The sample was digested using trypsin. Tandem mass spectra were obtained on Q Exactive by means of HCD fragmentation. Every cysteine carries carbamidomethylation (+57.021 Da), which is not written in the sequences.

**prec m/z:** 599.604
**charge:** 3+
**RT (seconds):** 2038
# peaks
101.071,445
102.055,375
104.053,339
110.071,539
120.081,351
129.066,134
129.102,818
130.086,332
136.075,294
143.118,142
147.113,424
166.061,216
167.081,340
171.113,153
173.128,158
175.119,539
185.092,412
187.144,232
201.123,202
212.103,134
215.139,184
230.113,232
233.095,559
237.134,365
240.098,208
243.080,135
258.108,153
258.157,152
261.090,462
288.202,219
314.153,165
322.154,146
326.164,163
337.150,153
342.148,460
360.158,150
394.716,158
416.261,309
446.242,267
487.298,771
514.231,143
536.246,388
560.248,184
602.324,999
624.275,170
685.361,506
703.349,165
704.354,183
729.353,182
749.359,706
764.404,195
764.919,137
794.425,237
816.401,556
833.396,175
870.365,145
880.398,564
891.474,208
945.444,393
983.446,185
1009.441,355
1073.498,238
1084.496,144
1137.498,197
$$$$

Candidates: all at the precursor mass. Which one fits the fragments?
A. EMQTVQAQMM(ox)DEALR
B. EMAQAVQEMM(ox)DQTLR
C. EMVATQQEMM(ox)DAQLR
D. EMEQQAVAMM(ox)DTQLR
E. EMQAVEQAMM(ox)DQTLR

C - EMVATQQEMM(ox)DAQLR. Matching b and y ions: 4 for A, 3 for B, 11 for C, 5 for D and 3 for E.

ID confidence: 98%
Matched peaks:
y1 175.119
y2 288.202
y3 416.261
y4 487.298
y5 602.324
y6 749.359
y7 880.398
y8 1009.441
y9 1137.498
b2 261.090
b3 360.158
y6-CH4SO 685.361
y7-CH4SO 816.401
y8-CH4SO 945.444
y9-CH4SO 1073.498
y9-H2O++ 560.248
y10-H2O++ 624.275
b2-H2O 243.080
b3-H2O 342.148
b5-H2O 514.231
a1 102.055
a2 233.095
immonium Q 101.071
immonium M 104.053